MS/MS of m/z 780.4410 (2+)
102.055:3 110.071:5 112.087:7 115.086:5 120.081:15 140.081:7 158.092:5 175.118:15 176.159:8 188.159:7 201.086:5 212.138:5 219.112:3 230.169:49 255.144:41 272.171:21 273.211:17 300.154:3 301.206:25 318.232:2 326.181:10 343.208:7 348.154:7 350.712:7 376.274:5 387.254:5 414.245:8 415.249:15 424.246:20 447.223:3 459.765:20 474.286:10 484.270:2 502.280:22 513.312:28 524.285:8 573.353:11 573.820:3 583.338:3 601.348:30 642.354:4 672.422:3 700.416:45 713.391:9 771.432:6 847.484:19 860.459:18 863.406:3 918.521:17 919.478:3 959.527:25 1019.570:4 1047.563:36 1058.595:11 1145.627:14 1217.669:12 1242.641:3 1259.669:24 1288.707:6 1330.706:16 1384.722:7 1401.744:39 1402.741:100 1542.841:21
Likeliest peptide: (tmt)-ANSVVFAEVAAPR
Probability: 99%
Other contenders: -
Theoretical neutral mass: 1558.8670 Da | Mass error: +0.3 ppm | Intensity explained: 68% | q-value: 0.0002 | Protein match: K Homology domain-containing protein (NEMVEDRAFT_v1g211503, A7SFJ6) | Location: 340-352 | Organism: Nematostella vectensis | Residues the ladder does not order: none
Annotation: 102.055 immonium E | 112.087 immonium R-NH3 | 120.081 immonium F | 158.092 y1-NH3 | 175.118 y1 | 201.086 AE internal | 219.112 FA internal | 230.169 intact tag | 255.144 y2-NH3 | 272.171 y2 | 273.211 a1 | 300.154 AEV internal | 301.206 b1 | 326.181 y3-NH3 | 343.208 y3 | 348.154 FAE internal | 387.254 a2 | 414.245 y4 | 415.249 b2 | 447.223 VFAE internal | 474.286 a3 | 484.270 b3-H2O | 502.280 b3 | 513.312 y5 | 573.353 a4 | 583.338 b4-H2O | 601.348 b4 | 642.354 y6 | 672.422 a5 | 700.416 b5 | 713.391 y7 | 771.432 precursor-H2O²⁺ | 847.484 b6 | 860.459 y8 | 918.521 b7 | 959.527 y9 | 1019.570 a8 | 1047.563 b8 | 1058.595 y10 | 1145.627 y11 | 1217.669 b10 | 1242.641 y12-NH3 | 1259.669 y12 | 1288.707 b11

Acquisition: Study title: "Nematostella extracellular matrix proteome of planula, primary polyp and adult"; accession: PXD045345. This sample is of Nematostella vectensis origin. Proteins were cut into peptides with trypsin. Run on Q Exactive.